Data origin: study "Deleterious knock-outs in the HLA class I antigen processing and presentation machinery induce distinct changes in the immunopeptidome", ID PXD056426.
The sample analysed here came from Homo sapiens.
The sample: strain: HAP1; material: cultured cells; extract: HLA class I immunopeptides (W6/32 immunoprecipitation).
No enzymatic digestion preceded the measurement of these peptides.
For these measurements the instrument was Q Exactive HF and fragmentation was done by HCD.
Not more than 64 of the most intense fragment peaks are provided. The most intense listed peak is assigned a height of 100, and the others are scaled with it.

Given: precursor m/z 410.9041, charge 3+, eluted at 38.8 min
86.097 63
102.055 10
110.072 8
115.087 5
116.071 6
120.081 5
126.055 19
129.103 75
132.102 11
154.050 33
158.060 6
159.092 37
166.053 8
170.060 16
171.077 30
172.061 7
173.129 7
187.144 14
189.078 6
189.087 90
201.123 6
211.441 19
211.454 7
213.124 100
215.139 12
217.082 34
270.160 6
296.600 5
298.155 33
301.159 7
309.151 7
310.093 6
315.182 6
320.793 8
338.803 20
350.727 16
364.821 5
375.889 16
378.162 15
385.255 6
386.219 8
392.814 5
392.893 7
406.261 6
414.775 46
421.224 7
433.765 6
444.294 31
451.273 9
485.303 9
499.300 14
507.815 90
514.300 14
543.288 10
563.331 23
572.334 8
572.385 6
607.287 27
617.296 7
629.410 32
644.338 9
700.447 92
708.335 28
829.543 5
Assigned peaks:
mz,ion
86.097,Imm-L/I
102.055,Imm-E
132.102,y1
159.092,Imm-W
189.087,a2
217.082,b2
315.182,internal-WK
350.727,y7++
385.255,internal-KAGK
386.219,internal-WKA
406.261,y8-NH3++
414.775,y8++
444.294,y4
499.300,y9-NH3++
507.815,y9++
563.331,y10-H2O++
572.334,y10++
572.385,y5
629.410,y6
700.447,y7
Putative IDs:
- SEWKAGKGRVL, 0.99
Modified residues: none | Elemental formula: C55H91N17O15 | Monoisotopic mass: 1229.6881 Da | Precursor mass error: +2.0 ppm | Explained intensity: 49% | Cleavages seen: 8 of 10 | Protein: Cytoskeleton-associated protein 2 (CKAP2, Q8WWK9) | Location: 372-382 | Species: Homo sapiens | Order not shown by the fragments: G8-V10